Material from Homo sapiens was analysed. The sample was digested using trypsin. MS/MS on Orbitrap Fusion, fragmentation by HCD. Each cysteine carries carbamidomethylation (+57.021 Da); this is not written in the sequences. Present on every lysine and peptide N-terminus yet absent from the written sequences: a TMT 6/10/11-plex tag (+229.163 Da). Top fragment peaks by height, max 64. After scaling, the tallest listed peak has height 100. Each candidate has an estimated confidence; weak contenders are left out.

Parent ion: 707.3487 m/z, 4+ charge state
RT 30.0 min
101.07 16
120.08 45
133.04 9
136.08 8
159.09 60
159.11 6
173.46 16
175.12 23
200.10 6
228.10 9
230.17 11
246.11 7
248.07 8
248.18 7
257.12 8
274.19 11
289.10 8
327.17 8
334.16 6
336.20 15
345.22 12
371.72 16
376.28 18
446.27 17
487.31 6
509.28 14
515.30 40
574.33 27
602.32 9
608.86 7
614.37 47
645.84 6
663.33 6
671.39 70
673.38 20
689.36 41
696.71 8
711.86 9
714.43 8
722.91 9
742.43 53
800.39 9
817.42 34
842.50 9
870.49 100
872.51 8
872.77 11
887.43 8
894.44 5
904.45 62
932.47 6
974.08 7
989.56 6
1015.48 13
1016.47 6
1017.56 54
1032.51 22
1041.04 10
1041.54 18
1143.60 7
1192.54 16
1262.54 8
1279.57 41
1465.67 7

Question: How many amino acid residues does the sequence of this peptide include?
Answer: 24 residues.

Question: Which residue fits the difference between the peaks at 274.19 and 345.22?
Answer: A gap of 71.03 fits alanine (A), residue mass 71.04.

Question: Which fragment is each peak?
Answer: 870.49 -> b7, 671.39 -> b5, 904.45 -> y8, 159.09 -> W immonium, 1017.56 -> b8, 742.43 -> b6, 614.37 -> b4, 120.08 -> F immonium, 1279.57 -> y11, 689.36 -> y6, 515.30 -> b3, 817.42 -> y7, 574.33 -> y5, 175.12 -> y1, 1032.51 -> y9, 446.27 -> y4, 101.07 -> Q immonium, 1192.54 -> y10, 1015.48 -> y9-NH3, 345.22 -> y3, 230.17 -> whole tag, 274.19 -> y2, 228.10 -> int SAS-H2O, 842.50 -> a7, 133.04 -> C(cam) immonium, 800.39 -> y7-NH3, 257.12 -> int GAQ, 714.43 -> a6, 1262.54 -> y11-NH3, 289.10 -> int CQ, 887.43 -> y8-NH3, 248.07 -> int SC, 246.11 -> int SAS, 1465.67 -> y13, 334.16 -> int FW, 487.31 -> a3, 200.10 -> int AQ, 989.56 -> a8

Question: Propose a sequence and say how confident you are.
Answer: {"DGLVGAQFWSASVSCQSQDQTAVR": 0.99}

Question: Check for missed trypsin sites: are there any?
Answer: None were missed.